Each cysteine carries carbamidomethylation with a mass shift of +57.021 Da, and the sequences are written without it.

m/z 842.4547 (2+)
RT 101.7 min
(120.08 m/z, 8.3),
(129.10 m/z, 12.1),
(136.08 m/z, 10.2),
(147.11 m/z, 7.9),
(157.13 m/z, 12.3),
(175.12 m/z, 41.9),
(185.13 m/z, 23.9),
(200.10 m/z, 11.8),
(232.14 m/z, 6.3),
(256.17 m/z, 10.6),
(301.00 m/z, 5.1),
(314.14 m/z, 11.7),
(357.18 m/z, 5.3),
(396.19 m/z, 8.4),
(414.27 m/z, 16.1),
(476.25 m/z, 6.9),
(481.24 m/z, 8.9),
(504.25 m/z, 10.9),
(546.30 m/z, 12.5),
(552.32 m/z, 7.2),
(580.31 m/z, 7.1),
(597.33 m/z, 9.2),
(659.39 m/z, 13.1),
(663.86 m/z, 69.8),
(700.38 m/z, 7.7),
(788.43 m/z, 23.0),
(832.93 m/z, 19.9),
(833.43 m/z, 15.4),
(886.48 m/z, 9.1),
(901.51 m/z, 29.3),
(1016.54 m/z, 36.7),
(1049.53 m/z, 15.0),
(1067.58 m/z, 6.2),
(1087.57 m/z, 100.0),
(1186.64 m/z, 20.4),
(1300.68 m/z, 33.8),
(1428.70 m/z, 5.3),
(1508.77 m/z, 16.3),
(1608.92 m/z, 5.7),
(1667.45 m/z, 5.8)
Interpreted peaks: 175.12: y1 +R, 232.14: y2 +G, 546.30: y5 +NSL, 659.39: y6 +I, 788.43: y7 +E, 901.51: y8 +I, 1016.54: y9 +D, 1087.57: y10 +A, 1186.64: y11 +V, 1300.68: y12 +N, 185.13: b2 +AL, 256.17: b3 +A, 597.33: b6 +QNV, 580.31: b6-NH3, 157.13: a2, 200.10: AQ internal, 314.14: AQN internal, 357.18: EIN internal
Best candidate: ALAQNVADIEINSLGR
Estimated probability: 99%
Calculated mass: 1682.8951 Da | Error: -0.2 ppm | Bonds covered: 12 of 15 | Organism: Bacillus atrophaeus | Neutral mass: 1682.895 Da

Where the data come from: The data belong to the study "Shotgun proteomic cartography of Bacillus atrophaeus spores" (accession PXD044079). The sample was sourced from Bacillus atrophaeus ATCC 9372. Conditions of this sample: strain: ATCC 9372; material: spores; extract: SDS-PAGE single band, trypsin digest. Protein cleavage by trypsin. MS used: Q Exactive HF.